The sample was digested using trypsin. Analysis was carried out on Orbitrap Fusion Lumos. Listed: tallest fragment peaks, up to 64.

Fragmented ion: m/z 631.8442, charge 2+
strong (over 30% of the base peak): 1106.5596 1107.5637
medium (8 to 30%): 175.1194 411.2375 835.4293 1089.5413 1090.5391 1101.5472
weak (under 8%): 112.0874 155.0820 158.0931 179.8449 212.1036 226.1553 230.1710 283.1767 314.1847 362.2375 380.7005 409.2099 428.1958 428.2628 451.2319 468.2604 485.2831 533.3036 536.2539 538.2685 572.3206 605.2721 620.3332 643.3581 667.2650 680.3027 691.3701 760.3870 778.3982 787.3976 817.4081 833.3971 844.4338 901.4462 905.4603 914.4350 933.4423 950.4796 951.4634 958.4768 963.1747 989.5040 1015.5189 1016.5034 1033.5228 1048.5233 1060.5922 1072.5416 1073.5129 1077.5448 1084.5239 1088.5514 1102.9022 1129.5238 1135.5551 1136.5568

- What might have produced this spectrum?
  (+304.21)-GGGGSASGPGVR, 99%

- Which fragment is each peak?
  [(112.0874, "immonium R-NH3"), (158.0931, "y1-NH3"), (175.1194, "y1"), (212.1036, "internal GPG"), (314.1847, "y3-NH3"), (362.2375, "b1"), (411.2375, "y4-NH3"), (428.2628, "y4"), (451.2319, "y11 2+"), (468.2604, "y5-NH3"), (485.2831, "y5"), (533.3036, "b4"), (572.3206, "y6"), (620.3332, "b5"), (643.3581, "y7"), (691.3701, "b6"), (760.3870, "b7-H2O"), (778.3982, "b7"), (787.3976, "y9"), (817.4081, "b8-H2O"), (835.4293, "b8"), (844.4338, "y10"), (901.4462, "y11"), (989.5040, "b10"), (1088.5514, "b11")]